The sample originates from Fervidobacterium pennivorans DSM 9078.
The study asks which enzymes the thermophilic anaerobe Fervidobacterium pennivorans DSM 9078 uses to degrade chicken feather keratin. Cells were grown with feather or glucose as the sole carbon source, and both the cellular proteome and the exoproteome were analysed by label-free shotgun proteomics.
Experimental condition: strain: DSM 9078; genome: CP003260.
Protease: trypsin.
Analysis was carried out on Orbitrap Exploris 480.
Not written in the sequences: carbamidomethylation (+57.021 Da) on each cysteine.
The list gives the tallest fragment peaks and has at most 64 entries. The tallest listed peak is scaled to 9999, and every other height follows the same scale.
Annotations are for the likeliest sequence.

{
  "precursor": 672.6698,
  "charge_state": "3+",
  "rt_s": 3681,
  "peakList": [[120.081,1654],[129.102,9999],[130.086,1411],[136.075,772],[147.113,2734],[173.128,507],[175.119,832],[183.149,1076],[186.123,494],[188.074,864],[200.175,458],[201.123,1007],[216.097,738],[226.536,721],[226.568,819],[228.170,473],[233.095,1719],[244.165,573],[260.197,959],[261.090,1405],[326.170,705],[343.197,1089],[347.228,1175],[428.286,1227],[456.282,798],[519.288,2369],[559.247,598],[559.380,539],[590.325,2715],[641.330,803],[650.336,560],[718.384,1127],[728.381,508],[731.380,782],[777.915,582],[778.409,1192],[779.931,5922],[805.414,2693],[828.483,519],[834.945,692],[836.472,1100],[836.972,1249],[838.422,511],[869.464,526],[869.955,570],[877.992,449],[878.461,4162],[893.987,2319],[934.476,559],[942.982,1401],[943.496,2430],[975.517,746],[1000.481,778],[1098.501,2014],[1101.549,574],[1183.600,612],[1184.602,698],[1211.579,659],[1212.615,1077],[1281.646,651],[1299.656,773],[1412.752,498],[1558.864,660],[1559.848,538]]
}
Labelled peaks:
m/z 878.461: y16++
m/z 590.325: y6
m/z 805.414: y8
m/z 519.288: y5
m/z 1098.501: b9
m/z 233.095: a2
m/z 120.081: imm F
m/z 261.090: b2
m/z 942.982: y17++
m/z 778.409: y14++
m/z 718.384: y7
m/z 175.119: y1
m/z 136.075: imm Y
m/z 975.517: y10
m/z 216.097: internal AGS
m/z 834.945: y15++
m/z 1211.579: b10
m/z 869.955: y16-NH3++
m/z 934.476: y17-NH3++
Candidates, best first:
#1 MESINRYFGISQAGSTVR, 99%
Modifications: none; Bond coverage: 11 of 17; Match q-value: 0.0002; Taxon: Fervidobacterium pennivorans; Order not fixed by the main ion series: N5-F8, G14-V17
Apparently also in the isolation window: KVDIPSYQVRPGDVISIK, charge 3, m/z 672.05; its peaks: y1 147.113, b2 228.170, y2 260.197, b3 343.197, y3 347.228, b4 456.282, y5 559.380, y8 828.483, y14 1558.864